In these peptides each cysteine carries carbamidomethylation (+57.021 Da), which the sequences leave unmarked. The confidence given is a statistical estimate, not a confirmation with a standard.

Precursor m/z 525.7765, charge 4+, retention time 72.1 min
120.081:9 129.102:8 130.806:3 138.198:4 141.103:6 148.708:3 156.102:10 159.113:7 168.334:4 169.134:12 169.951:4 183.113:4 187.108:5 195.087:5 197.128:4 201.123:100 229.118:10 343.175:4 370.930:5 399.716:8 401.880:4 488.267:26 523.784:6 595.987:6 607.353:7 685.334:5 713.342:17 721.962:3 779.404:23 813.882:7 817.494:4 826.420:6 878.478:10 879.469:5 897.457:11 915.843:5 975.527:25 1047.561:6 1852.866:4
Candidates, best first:
* DISVGHQGFLAPVGDKGQFK (prob. 90%)
Molecular formula: C95H146N26O28; Precursor error: -1.5 ppm; Explained intensity: 65%; Backbone bonds with an ion: 6 of 19; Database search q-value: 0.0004; Species: Trichoplusia ni; Residues whose order the peaks leave open: D1-I2, S3-L10, G14-D15, K16-K20
Explained peaks: {"201.123": "a2", "488.267": "y9++", "975.527": "y9", "779.404": "y7", "169.134": "internal PV-CO", "878.478": "y8", "229.118": "b2", "120.081": "F immonium", "129.102": "y1-H2O", "159.113": "internal SV-CO", "607.353": "y5", "523.784": "y10++", "187.108": "internal SV", "195.087": "internal GH", "197.128": "internal PV"}

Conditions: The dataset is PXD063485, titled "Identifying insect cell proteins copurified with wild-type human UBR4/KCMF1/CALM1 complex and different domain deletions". The sample analysed here came from Trichoplusia ni. Sample conditions: strain: High Five cells; material: purified recombinant human UBR4/KCMF1/CALM1 complex with copurified insect proteins; extract: HisTrap affinity and size-exclusion purification. Proteolysis: Asp-N. Fragmentation: HCD; instrument: Orbitrap Exploris 480.